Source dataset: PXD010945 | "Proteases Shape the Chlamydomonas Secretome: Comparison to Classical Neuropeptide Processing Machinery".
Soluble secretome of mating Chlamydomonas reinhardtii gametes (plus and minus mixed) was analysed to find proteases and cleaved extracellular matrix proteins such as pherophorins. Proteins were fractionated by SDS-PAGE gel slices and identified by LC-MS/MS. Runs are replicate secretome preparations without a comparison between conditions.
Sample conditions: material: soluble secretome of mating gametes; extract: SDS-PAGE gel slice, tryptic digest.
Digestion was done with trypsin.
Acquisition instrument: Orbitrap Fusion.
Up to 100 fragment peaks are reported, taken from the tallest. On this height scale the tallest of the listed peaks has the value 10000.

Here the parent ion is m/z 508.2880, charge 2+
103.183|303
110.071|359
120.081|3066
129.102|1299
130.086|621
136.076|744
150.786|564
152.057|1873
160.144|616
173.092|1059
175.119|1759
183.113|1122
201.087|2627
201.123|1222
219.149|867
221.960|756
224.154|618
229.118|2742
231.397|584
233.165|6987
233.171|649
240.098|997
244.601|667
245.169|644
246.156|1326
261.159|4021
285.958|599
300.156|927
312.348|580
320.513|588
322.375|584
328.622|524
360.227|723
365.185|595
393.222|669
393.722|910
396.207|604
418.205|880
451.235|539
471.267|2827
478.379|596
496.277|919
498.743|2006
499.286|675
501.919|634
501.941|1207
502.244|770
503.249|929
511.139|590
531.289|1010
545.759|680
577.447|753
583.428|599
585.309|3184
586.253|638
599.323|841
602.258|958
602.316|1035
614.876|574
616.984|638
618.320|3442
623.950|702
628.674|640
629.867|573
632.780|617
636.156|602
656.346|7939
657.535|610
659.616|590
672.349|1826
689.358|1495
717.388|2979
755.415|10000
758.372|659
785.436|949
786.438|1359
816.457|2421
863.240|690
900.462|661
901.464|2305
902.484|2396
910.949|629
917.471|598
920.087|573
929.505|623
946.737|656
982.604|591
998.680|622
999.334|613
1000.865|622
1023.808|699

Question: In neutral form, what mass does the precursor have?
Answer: The calculation (m/z − 1.00728) × 2 returns 1014.561 Da.

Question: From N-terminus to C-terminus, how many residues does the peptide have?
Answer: 9 amino acid residues.

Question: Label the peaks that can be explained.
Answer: {"175.119": "y1+", "471.267": "y4+", "585.309": "y5+", "656.346": "y6+", "755.415": "y7+", "902.484": "y8+", "261.159": "b2+", "360.227": "b3+", "233.165": "a2+", "499.286": "parent-H2O++", "120.081": "F immonium"}

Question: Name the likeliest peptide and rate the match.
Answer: IFVANPAQR
Probability correct: 0.99